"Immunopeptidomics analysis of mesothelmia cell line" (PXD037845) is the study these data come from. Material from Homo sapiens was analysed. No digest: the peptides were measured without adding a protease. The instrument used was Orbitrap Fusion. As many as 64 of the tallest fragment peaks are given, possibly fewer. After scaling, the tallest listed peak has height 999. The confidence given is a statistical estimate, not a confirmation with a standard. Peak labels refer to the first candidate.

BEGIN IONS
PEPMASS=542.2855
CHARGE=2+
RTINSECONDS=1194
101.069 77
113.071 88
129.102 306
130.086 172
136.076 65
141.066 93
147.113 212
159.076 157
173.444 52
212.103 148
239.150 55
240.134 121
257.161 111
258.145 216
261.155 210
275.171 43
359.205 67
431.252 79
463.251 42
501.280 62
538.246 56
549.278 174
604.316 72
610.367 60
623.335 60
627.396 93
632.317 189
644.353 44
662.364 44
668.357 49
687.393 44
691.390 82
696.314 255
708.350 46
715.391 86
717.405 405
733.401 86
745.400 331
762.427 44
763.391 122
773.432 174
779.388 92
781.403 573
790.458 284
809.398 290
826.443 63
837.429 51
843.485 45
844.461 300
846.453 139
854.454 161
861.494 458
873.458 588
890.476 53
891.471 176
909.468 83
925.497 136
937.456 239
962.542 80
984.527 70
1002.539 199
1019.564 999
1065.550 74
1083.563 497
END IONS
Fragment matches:
| m/z | ion |
|---|---|
| 129.102 | y1-H2O |
| 130.086 | y1-NH3 |
| 136.076 | imm Y |
| 141.066 | b2-H2O |
| 147.113 | y1 |
| 159.076 | b2 |
| 212.103 | b3-H2O |
| 257.161 | y2-H2O |
| 258.145 | y2-NH3 |
| 275.171 | y2 |
| 431.252 | y7-CH4SO^2 |
| 463.251 | y7^2 |
| 538.246 | internal AYRM(+15.99) |
| 549.278 | b5 |
| 627.396 | y5-CH4SO |
| 632.317 | b6-CH4SO |
| 691.390 | y5 |
| 696.314 | b6 |
| 745.400 | b7-CH4SO |
| 781.403 | a7 |
| 790.458 | y6-CH4SO |
| 809.398 | b7 |
| 837.429 | y6-NH3 |
| 854.454 | y6 |
| 861.494 | y7-CH4SO |
| 873.458 | b8-CH4SO |
| 925.497 | y7 |
| 937.456 | b8 |
| 962.542 | y8-CH4SO |
| 1083.563 | precursor |
Match: GTAYRM(+15.99)IQK (confidence 99%)
Chemical formula: C46H78N14O14S; Monoisotopic mass: 1082.5543 Da; Error: +2.0 ppm; Explained intensity: 59%; Protein match: Tetratricopeptide repeat protein 28 (TTC28, Q96AY4); Organism: Homo sapiens; Residues whose order the peaks leave open: G1-T2